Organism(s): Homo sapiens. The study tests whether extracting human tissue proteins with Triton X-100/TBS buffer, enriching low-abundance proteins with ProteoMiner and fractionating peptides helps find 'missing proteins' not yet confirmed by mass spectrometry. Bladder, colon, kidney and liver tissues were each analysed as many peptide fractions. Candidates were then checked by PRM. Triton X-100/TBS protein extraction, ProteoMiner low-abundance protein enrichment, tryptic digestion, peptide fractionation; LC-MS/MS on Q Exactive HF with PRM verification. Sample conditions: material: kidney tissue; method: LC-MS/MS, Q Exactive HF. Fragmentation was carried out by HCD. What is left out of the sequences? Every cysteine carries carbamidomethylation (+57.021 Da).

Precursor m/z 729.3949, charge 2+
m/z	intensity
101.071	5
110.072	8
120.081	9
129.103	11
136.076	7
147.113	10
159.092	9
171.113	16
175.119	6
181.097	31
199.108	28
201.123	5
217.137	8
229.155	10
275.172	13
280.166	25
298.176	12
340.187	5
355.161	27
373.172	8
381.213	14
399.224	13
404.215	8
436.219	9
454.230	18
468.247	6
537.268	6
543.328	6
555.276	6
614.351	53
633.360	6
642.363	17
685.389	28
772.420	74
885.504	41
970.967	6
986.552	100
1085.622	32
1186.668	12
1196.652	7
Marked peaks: 986.55 (y10), 772.42 (y8), 614.35 (y6), 885.50 (y9), 1085.62 (y11), 181.10 (int. PT-H2O), 199.11 (int. PT), 685.39 (y7), 355.16 (b4-H2O), 280.17 (int. PTV-H2O), 454.23 (b5-H2O), 642.36 (y13^2+), 171.11 (int. PT-CO), 399.22 (int. PTVT), 275.17 (y3), 298.18 (int. PTV), 1186.67 (y12), 129.10 (y1-H2O), 147.11 (y1), 373.17 (b4), 404.22 (y4), 633.36 (y13-H2O^2+), 468.25 (int. PLEGA), 555.28 (b6-H2O), 201.12 (y2-NH3), 340.19 (int. PLE)
Possible sequences: {"SSPTVTLSAPLEGAK": 0.99}
Calculated monoisotopic mass: 1456.7773 Da | Explained intensity: 85% | Order not fixed by the main ion series: P10-L11, G13-A14